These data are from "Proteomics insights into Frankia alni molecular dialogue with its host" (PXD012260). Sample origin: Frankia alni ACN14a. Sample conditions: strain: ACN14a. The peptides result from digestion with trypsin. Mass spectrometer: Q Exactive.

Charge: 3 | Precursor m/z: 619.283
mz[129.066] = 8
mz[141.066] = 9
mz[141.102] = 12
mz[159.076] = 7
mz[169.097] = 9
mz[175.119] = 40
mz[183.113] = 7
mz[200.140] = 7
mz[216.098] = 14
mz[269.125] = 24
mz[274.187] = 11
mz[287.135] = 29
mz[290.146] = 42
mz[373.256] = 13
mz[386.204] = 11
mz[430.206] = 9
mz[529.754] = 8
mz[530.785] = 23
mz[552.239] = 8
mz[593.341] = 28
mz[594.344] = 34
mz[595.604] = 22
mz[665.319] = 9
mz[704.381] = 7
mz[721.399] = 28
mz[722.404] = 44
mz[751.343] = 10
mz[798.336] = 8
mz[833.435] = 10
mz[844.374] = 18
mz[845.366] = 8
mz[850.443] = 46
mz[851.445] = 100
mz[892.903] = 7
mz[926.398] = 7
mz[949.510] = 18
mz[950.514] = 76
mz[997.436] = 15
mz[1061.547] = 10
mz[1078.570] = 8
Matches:
#1 APADGDRDAGAHGIFDDR	99%
Chemical formula: C76H114N26O29; Protein: Short-chain dehydrogenase/reductase (FRAAL3477, Q0RK39); Taxon: Frankia alni; Observed mass: 1854.827 Da; Order taken from the database: A3-D4, G5-D8, A9-G10, H12-G13, F15-D16
Annotation: 141.102 is a2+, 169.097 is b2+, 175.119 is y1+, 290.146 is y2+, 430.206 is y7++, 529.754 is y10++, 552.239 is y4+, 595.604 is y17+++, 665.319 is y5+, 751.343 is y14++, 798.336 is b8+, 844.374 is y16++, 892.903 is y17++, 926.398 is b10+, 997.436 is b11+
Looks chimeric with: ASQVEQGYVVR/2 at m/z 618.32, with 159.076 is b2+, 274.187 is y2+, 287.135 is b3+, 373.256 is y3+, 386.204 is b4+, 593.341 is y5+, 721.399 is y6+, 850.443 is y7+, 949.510 is y8+